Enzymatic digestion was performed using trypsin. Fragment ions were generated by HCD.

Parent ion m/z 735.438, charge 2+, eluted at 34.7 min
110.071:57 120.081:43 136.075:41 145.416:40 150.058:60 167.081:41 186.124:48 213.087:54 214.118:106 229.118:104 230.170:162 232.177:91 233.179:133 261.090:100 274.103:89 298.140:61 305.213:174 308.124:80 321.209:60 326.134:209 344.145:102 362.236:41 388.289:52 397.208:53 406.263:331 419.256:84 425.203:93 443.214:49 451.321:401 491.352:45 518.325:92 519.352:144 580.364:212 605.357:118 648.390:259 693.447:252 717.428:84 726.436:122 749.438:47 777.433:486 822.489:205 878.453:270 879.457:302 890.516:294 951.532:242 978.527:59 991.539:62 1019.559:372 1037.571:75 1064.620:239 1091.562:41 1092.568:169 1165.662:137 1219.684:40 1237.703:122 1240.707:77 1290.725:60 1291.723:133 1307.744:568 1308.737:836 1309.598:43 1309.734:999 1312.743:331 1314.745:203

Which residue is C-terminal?
Lysine (K)

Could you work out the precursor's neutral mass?
In daltons, 1468.861, from (m/z − 1.00728) × 2.

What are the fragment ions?
mz,ion
777.433,b_4
451.321,y_1
1019.559,b_6
406.263,b_1
890.516,b_5
648.390,b_3
693.447,y_3
951.532,y_5
1064.620,y_6
580.364,y_2
822.489,y_4
305.213,tag ion
519.352,b_2
726.436,parent-H2O²⁺
749.438,a_4
491.352,a_2

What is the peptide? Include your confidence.
(+304.21)-TIEELEK(+304.21)
Reliability: secure
Next best: none

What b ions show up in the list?
b1, b2, b3, b4, b5 and b6.

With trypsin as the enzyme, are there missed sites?
It has none.